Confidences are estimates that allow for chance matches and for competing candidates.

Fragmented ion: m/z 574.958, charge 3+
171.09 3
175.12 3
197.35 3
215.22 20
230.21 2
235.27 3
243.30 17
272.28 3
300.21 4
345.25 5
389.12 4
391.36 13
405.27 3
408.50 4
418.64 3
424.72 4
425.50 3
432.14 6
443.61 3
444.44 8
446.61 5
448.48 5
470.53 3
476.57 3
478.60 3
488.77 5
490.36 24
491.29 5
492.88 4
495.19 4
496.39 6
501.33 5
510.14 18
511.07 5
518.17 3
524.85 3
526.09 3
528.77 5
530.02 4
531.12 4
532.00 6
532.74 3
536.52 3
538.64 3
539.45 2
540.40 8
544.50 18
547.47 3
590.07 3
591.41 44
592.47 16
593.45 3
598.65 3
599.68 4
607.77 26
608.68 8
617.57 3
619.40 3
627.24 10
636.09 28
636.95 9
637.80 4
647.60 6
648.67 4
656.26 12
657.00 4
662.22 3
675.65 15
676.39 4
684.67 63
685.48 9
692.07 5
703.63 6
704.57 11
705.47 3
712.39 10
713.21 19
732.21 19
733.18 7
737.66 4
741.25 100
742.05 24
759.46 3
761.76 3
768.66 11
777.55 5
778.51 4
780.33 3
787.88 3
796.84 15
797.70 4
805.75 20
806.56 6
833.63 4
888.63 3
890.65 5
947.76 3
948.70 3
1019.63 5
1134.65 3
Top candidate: LELPH(cam)ENELTVSER
Est. probability: 0.55
Close rivals: LELPHE(cam)NELTVSER 0.10
The fragments leave the site open.
Observed mass: 1721.852 Da
Peak assignments (best match):
  215.22 a2
  243.30 b2
  391.36 y3
  490.36 y4
  491.29 y4 isotope
  591.41 y5
  592.47 y5 isotope
  636.09 y10++
  675.65 y11-H2O++
  684.67 y11++
  704.57 y6
  705.47 y6 isotope
  732.21 y12-H2O++
  741.25 y12++
  805.75 y13++
  833.63 y7
  890.65 b7
  1019.63 b8

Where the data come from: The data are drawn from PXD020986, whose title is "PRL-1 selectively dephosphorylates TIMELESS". In terms of species, the sample is from Drosophila melanogaster. Digestion protease: trypsin. Fragment spectra were generated by CID and measured on LTQ Orbitrap Elite. MS2 resolution: low (0.5 m/z tolerance).